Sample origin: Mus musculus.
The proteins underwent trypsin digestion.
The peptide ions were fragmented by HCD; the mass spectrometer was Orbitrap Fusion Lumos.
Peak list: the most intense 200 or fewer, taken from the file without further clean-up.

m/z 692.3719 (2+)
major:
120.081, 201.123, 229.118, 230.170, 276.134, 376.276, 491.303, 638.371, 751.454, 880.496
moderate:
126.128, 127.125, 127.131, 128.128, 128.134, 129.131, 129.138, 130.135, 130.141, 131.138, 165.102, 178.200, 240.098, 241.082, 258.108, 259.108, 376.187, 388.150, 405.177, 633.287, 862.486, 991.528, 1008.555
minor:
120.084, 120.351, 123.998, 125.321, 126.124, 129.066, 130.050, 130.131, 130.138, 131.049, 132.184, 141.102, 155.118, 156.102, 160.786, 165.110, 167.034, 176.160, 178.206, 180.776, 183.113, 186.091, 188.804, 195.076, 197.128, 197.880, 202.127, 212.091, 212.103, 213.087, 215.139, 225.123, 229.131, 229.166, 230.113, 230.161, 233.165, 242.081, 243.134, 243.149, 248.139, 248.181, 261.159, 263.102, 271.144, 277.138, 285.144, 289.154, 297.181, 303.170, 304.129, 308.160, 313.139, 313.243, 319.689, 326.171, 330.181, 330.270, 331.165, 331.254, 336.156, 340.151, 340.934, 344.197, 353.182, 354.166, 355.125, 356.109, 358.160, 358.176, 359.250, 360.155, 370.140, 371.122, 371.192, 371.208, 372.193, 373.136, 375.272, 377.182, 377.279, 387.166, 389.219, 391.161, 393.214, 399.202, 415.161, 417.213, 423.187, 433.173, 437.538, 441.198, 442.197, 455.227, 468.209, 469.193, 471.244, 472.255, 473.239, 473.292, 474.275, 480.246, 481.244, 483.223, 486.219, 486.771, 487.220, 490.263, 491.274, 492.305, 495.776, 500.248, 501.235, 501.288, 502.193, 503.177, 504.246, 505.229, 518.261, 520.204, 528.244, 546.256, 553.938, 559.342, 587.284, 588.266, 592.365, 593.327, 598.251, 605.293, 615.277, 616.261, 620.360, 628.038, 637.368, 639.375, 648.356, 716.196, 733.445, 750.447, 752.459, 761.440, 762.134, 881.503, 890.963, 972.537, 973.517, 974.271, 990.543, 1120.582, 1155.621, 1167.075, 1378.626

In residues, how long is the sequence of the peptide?
Residues: 9.

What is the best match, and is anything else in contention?
DIFQEIFDK[TMT6plex] (confidence 0.99)

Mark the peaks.
120.081 → F immonium
126.124 → reporter
126.128 → reporter
127.125 → reporter
127.131 → reporter
128.128 → reporter
128.134 → reporter
129.131 → reporter
129.138 → reporter
130.131 → reporter
130.135 → reporter
130.138 → reporter
130.141 → reporter
131.138 → reporter
201.123 → a_2
202.127 → a_2 isotope
215.139 → internal EI-CO
225.123 → internal EI-H2O
229.118 → b_2
230.113 → internal QE-CO
230.170 → intact tag
233.165 → internal IF-CO
240.098 → internal QE-H2O
243.134 → internal EI
248.139 → internal FQ-CO
258.108 → internal QE
261.159 → internal IF
263.102 → internal FD
276.134 → internal FQ
277.138 → internal FQ isotope
353.182 → internal QEI-H2O
358.176 → b_3-H2O
359.250 → y_1-NH3
371.192 → internal QEI
372.193 → internal QEI isotope
376.187 → b_3
376.276 → y_1
377.279 → y_1 isotope
387.166 → internal FQE-H2O
389.219 → internal IFQ
405.177 → internal FQE
473.292 → y_2-H2O
474.275 → y_2-NH3
487.220 → b_4-NH3
491.303 → y_2
492.305 → y_2 isotope
495.776 → y_6-H2O++
504.246 → b_4
505.229 → internal EIFD
518.261 → internal IFQE
605.293 → a_5
615.277 → b_5-H2O
616.261 → b_5-NH3
620.360 → y_3-H2O
633.287 → b_5
638.371 → y_3
639.375 → y_3 isotope
733.445 → y_4-H2O
751.454 → y_4
752.459 → y_4 isotope
862.486 → y_5-H2O
880.496 → y_5
881.503 → y_5 isotope
990.543 → y_6-H2O
991.528 → y_6-NH3
1008.555 → y_6
1155.621 → y_7

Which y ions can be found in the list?
y1, y2, y3, y4, y5, y6 and y7.

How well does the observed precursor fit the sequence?
The expected m/z is 692.3715, making the error +0.6 ppm.

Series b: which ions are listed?
b2, b3, b4 and b5.